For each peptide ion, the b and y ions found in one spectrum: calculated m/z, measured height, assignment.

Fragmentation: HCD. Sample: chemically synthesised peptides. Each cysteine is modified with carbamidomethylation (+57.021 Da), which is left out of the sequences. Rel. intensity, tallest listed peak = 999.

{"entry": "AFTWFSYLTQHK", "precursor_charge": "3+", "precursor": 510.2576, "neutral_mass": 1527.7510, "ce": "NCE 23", "masses": [147.113, 219.113, 257.143, 284.172, 313.685, 320.160, 395.216, 412.230, 438.732, 506.240, 512.267, 513.278, 605.306, 626.362, 655.830, 691.830, 729.364, 740.340, 789.425, 876.457, 903.404, 1023.526, 1209.605], "heights": [11, 177, 7, 15, 13, 42, 12, 10, 19, 2, 134, 89, 214, 44, 999, 3, 76, 2, 21, 51, 1, 65, 1], "assignment": ["y1", "b2", "y4++", "y2", "y5++", "b3", "y6++", "y3", "y7++", "b4", "y8++", "y4", "y9++", "y5", "y10++", "b11++", "y11++", "b6", "y6", "y7", "b7", "y8", "y9"]}

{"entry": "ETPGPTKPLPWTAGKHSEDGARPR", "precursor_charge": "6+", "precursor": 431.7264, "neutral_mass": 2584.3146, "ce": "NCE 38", "masses": [175.119, 231.098, 272.172, 278.669, 336.183, 342.169, 384.867, 400.704, 403.874, 427.553, 444.220, 461.236, 512.750, 523.262, 555.613, 556.331, 576.797, 605.308, 640.826, 671.358, 691.350, 784.390, 832.916, 887.433, 1024.492], "heights": [243, 71, 276, 999, 179, 318, 47, 84, 142, 177, 721, 270, 923, 39, 92, 265, 66, 353, 249, 44, 384, 143, 85, 108, 33], "assignment": ["y1", "b2", "y2", "y5++", "y6++", "y9+++", "y10+++", "y7++", "y11+++", "y12+++", "y8++", "y13+++", "y9++", "y14+++", "y15+++", "y5", "y10++", "y11++", "y12++", "y6", "y13++", "y14++", "y15++", "y8", "y9"]}

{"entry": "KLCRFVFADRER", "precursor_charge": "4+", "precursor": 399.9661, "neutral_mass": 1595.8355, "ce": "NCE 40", "masses": [175.119, 230.635, 288.148, 304.162, 323.667, 397.201, 399.216, 446.735, 452.559, 460.263, 490.254, 520.270, 569.297, 575.290, 646.327, 793.395], "heights": [914, 960, 31, 356, 121, 387, 69, 327, 436, 298, 999, 509, 61, 36, 71, 64], "assignment": ["y1", "y3++", "y4++", "y2", "y5++", "y6++", "y9+++", "y7++", "y10+++", "y3", "y11+++", "y8++", "b9++", "y4", "y5", "y6"]}

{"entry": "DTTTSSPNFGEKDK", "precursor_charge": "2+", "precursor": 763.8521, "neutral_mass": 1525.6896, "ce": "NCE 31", "masses": [147.113, 217.082, 262.140, 318.130, 390.235, 419.177, 467.735, 506.209, 511.251, 519.277, 554.767, 576.299, 593.241, 605.291, 655.815, 706.339, 723.367, 804.337, 837.410, 934.463, 951.405, 1021.495, 1108.527, 1209.575, 1310.622, 1380.591], "heights": [75, 218, 123, 64, 135, 56, 92, 20, 79, 45, 89, 234, 30, 227, 371, 136, 154, 5, 81, 999, 11, 527, 676, 391, 149, 37], "assignment": ["y1", "b2", "y2", "b3", "y3", "b4", "y8++", "b5", "y9++", "y4", "y10++", "y5", "b6", "y11++", "y12++", "y13++", "y6", "b8", "y7", "y8", "b9", "y9", "y10", "y11", "y12", "b13"]}

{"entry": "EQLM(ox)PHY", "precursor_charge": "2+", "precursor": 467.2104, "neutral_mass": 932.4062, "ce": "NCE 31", "masses": [182.081, 258.108, 282.118, 319.140, 338.660, 371.193, 402.689, 416.193, 563.228, 676.312, 804.371], "heights": [46, 75, 12, 558, 51, 15, 7, 999, 143, 239, 5], "assignment": ["y1", "b2", "y4++", "y2", "y5++", "b3", "y6++", "y3", "y4", "y5", "y6"]}

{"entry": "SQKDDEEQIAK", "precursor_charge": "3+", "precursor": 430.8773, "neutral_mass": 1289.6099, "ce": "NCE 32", "masses": [147.113, 216.098, 218.150, 331.234, 416.670, 459.220, 459.293, 538.267, 574.247, 588.335, 703.289, 717.378, 947.432], "heights": [999, 293, 813, 357, 84, 107, 183, 79, 220, 271, 90, 78, 113], "assignment": ["y1", "b2", "y2", "y3", "b7++", "b4", "y4", "y9++", "b5", "y5", "b6", "y6", "y8"]}

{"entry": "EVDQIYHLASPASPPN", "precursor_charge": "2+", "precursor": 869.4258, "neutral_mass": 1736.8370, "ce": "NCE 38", "masses": [133.061, 229.118, 230.114, 327.166, 344.145, 472.204, 582.288, 585.288, 669.320, 748.351, 885.410, 998.494, 1069.531, 1156.563, 1253.616, 1324.653, 1411.685], "heights": [40, 17, 602, 999, 10, 63, 22, 73, 6, 40, 127, 92, 75, 47, 4, 8, 6], "assignment": ["y1", "b2", "y2", "y3", "b3", "b4", "y6", "b5", "y7", "b6", "b7", "b8", "b9", "b10", "b11", "b12", "b13"]}

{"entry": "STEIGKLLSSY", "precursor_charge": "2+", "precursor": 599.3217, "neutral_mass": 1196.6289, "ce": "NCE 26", "masses": [182.081, 189.087, 269.113, 318.130, 356.145, 365.211, 384.219, 421.753, 431.214, 440.761, 465.269, 469.229, 488.235, 505.282, 508.785, 555.806, 582.313, 616.330, 710.408, 729.414, 767.430, 842.498, 880.514, 929.530, 1009.556, 1016.562, 1110.604], "heights": [560, 455, 522, 670, 317, 3, 4, 13, 213, 16, 19, 51, 37, 73, 16, 48, 61, 34, 77, 100, 999, 300, 502, 169, 387, 110, 3], "assignment": ["y1", "b2", "y2", "b3", "y3", "b7++", "y7++", "b8++", "b4", "y8++", "b9++", "y4", "b5", "y9++", "b10++", "y10++", "y5", "b6", "y6", "b7", "y7", "b8", "y8", "b9", "y9", "b10", "y10"]}

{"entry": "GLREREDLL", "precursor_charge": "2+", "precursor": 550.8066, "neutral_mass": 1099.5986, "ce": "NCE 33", "masses": [132.102, 171.113, 245.186, 306.682, 327.214, 371.204, 428.717, 456.257, 465.754, 485.259, 522.296, 612.358, 645.357, 774.399], "heights": [65, 21, 25, 30, 25, 48, 999, 36, 19, 61, 12, 4, 32, 43], "assignment": ["y1", "b2", "y2", "b5++", "b3", "b6++", "b7++", "b4", "y7++", "b8++", "y8++", "b5", "y5", "y6"]}